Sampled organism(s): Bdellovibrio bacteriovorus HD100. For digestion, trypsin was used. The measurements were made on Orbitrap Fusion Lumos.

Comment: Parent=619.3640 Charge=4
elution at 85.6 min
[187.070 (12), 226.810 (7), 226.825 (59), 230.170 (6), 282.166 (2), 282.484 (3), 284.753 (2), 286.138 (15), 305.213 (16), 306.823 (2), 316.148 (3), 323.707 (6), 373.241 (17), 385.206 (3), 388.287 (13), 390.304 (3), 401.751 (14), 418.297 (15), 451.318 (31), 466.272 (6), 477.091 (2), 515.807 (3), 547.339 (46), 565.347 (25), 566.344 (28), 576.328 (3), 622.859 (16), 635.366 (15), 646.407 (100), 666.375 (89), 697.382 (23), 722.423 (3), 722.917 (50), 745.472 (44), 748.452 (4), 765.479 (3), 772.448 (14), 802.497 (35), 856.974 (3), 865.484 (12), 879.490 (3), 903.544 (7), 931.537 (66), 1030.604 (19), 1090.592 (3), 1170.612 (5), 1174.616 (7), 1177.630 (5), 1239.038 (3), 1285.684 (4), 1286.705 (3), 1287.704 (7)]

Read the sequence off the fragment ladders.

The uncharged mass of the precursor at m/z 619.3640 (4+) is 2473.427 Da.

y ions read from the C-terminal end; the starting point is water plus a proton (19.018):
y1 451.318: +432.300 = K(+304.21)
y2 566.344: +115.026 = D
y3 697.382: +131.038 = M
Difference between MH+ and the last y ion: 1777.05 = unidentified residues

b ions read from the N-terminal end; the starting point is a proton (1.007):
b1 418.297: +417.290 = L/I with the terminal +304.21
b2 547.339: +129.042 = E
b3 646.407: +99.068 = V
b4 745.472: +99.065 = V
b5 802.497: +57.025 = G
b6 931.537: +129.040 = E
b7 1030.604: +99.067 = V

b 1030.604 plus y 697.382 differs from the neutral mass plus two protons by 747.46 = unidentified residues

Together the steps give [TMTpro]-LEVVGEV<gap 747.46>MDK[TMTpro], with each open stretch written as its mass. Each L may be isoleucine.

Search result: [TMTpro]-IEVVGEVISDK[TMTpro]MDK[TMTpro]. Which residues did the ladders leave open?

747.46: ISDK[TMTpro], 747.445 by calculation
Its calculated mass is 2473.428 Da, and the precursor gives 2473.427.

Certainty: confident, 99%
Fragment assignments:
187.07  int. GE
286.14  int. VGE
305.21  cleaved tag
316.15  int. ISD
385.21  int. EVVG
390.30  a1
418.30  b1
451.32  y1
547.34  b2
565.35  y4++
566.34  y2
622.86  y5++
635.37  int. SDK[TMTpro]
646.41  b3
666.38  y6++
697.38  y3
722.92  y7++
745.47  b4
748.45  int. ISDK[TMTpro]
772.45  y8++
802.50  b5
856.97  y10-NH3++
865.48  y10++
903.54  a6
931.54  b6
1030.60  b7